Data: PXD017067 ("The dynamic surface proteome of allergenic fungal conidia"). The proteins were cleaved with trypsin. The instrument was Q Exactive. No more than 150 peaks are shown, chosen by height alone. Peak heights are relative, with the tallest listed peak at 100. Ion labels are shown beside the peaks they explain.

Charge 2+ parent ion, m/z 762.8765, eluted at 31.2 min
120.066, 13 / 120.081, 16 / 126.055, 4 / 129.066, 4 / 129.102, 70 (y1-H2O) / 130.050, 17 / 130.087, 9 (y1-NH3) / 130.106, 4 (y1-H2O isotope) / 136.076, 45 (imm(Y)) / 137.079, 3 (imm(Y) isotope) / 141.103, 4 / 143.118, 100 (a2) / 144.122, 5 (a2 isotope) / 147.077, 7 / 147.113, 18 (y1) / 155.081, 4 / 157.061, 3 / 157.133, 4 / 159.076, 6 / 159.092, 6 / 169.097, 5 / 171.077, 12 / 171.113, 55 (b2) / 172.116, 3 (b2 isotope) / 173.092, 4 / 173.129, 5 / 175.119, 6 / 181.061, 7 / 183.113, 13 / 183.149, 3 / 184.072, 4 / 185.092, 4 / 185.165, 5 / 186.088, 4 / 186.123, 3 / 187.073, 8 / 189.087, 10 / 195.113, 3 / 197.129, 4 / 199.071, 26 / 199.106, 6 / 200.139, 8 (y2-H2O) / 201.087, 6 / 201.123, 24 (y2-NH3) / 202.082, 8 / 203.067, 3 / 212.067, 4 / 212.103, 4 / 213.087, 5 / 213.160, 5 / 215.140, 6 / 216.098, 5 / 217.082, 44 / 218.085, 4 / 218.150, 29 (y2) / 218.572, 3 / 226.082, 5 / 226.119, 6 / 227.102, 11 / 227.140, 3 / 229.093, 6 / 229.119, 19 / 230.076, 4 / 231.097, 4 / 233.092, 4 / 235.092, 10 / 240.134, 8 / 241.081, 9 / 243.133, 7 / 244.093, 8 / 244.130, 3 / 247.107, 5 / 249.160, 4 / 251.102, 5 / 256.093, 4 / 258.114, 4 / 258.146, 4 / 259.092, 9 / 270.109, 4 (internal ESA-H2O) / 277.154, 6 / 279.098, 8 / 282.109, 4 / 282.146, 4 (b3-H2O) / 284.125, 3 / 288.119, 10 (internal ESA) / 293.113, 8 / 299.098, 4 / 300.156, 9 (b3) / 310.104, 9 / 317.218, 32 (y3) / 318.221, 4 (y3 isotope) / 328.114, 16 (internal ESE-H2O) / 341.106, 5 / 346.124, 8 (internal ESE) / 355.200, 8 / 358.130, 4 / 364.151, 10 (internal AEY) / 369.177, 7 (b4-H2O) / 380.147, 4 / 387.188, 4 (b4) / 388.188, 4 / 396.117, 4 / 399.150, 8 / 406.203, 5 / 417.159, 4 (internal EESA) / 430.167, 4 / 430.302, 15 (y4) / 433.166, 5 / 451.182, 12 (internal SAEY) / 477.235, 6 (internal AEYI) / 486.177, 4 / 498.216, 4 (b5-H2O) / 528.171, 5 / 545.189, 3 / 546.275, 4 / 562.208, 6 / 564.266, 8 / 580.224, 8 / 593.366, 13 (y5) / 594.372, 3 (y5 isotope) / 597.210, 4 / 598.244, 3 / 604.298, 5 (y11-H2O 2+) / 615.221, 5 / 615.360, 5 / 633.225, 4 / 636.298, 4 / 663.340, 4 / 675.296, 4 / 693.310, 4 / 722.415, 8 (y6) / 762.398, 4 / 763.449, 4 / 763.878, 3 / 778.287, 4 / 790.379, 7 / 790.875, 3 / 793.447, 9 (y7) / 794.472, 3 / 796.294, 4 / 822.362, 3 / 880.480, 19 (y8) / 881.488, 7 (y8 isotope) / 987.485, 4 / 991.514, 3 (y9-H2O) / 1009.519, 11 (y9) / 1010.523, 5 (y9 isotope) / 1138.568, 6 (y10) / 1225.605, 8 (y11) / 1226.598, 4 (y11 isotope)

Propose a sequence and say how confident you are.
GLESEESAEYIVAK, probability 99%